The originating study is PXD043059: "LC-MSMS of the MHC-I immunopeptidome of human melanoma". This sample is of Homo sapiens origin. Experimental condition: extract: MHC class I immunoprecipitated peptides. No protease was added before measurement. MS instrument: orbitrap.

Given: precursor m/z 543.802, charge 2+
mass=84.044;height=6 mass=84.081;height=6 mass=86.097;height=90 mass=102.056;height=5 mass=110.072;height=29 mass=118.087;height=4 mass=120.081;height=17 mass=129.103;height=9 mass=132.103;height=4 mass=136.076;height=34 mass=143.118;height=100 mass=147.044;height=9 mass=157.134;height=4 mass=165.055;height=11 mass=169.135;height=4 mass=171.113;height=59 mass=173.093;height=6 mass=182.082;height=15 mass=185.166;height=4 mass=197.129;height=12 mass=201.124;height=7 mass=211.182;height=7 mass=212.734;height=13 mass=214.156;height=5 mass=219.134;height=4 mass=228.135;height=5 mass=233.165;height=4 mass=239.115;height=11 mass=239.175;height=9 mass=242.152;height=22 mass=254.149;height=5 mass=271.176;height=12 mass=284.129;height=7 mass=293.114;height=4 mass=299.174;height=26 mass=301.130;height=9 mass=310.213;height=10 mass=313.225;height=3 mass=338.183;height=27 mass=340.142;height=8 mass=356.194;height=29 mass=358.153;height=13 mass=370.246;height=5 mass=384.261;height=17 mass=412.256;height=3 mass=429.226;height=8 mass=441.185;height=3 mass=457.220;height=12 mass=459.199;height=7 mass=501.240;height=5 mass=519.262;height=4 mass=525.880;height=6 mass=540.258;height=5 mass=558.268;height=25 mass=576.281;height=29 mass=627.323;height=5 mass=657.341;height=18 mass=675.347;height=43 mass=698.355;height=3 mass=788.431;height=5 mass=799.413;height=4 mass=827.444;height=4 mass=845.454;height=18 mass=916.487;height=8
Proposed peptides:
1. GLAGIVGYHTV (0.99)
Mods: none | Molecular formula: C50H79N13O14 | Explained intensity: 75% | Bonds covered: 9 of 10 | From protein: NAD(P) transhydrogenase, mitochondrial (NNT, Q13423) | Protein's organism: Homo sapiens | Observed mass: 1085.589 Da | Order not shown by the fragments: G1-L2
Peak identities: imm(L/I) at 86.097, imm(H) at 110.072, y1 at 118.087, imm(Y) at 136.076, a2 at 143.118, b2 at 171.113, y2-H2O at 201.124, a3 at 214.156, y2 at 219.134, int HT at 239.115, b3 at 242.152, a4 at 271.176, b4 at 299.174, int YH at 301.130, y6²⁺ at 338.183, y3 at 356.194, int GYH at 358.153, a5 at 384.261, b5 at 412.256, int VGYH at 457.220, int GYHT at 459.199, y4-H2O at 501.240, y4 at 519.262, y5-H2O at 558.268, y5 at 576.281, y6-H2O at 657.341, y6 at 675.347, y7 at 788.431, y8-H2O at 827.444, y8 at 845.454, y9 at 916.487